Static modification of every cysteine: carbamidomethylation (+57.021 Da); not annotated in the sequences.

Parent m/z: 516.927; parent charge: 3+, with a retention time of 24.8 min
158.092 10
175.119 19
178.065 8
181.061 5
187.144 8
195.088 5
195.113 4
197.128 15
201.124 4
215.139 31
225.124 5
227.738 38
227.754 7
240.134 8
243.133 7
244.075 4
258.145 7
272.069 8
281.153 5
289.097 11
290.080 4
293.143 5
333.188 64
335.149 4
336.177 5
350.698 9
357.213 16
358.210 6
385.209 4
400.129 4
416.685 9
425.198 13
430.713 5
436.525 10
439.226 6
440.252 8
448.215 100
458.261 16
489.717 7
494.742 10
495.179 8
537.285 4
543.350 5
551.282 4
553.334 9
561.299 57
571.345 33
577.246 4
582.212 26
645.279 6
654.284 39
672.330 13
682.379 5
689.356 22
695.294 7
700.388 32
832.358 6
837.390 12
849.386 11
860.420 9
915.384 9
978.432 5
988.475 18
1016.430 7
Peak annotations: [(175.119, "y(1)+"), (333.188, "y(3)+"), (448.215, "y(4)+"), (561.299, "y(5)+"), (281.153, "y(5)++"), (689.356, "y(6)+"), (849.386, "y(7)+"), (425.198, "y(7)++"), (978.432, "y(8)+"), (489.717, "y(8)++"), (258.145, "b(2)+"), (357.213, "b(3)+"), (458.261, "b(4)+"), (571.345, "b(5)+"), (700.388, "b(6)+"), (350.698, "b(6)++"), (860.420, "b(7)+"), (430.713, "b(7)++"), (988.475, "b(8)+"), (494.742, "b(8)++"), (551.282, "b(9)++"), (158.092, "y(1)-NH3+"), (672.330, "y(6)-NH3+"), (336.177, "y(6)-H2O++"), (832.358, "y(7)-NH3+"), (416.685, "y(7)-NH3++"), (240.134, "b(2)-H2O+"), (440.252, "b(4)-H2O+"), (553.334, "b(5)-H2O+"), (682.379, "b(6)-H2O+"), (543.350, "a(5)+"), (187.144, "int(TI-CO)"), (197.128, "int(TI-H2O)"), (201.124, "int(VT)"), (215.139, "int(TI)"), (272.069, "int(EC-H2O)"), (289.097, "int(CQ)"), (290.080, "int(EC)")]
Sequence: KEVTIECQIDGTR
Confidence in the match: confident, 99%
Matched intensity: 72%; Stretches of unproven order: K1-E2, G11-T12
Probable co-eluting peptide: ELPGHTGYLSCCR [z=3] - b(2)+ 243.133, y(2)+ 335.149, y(3)+ 495.179, y(4)+ 582.212, y(5)+ 695.294, y(7)+ 915.384, y(8)+ 1016.430

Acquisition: The sample was digested using trypsin. The method of fragmentation was HCD.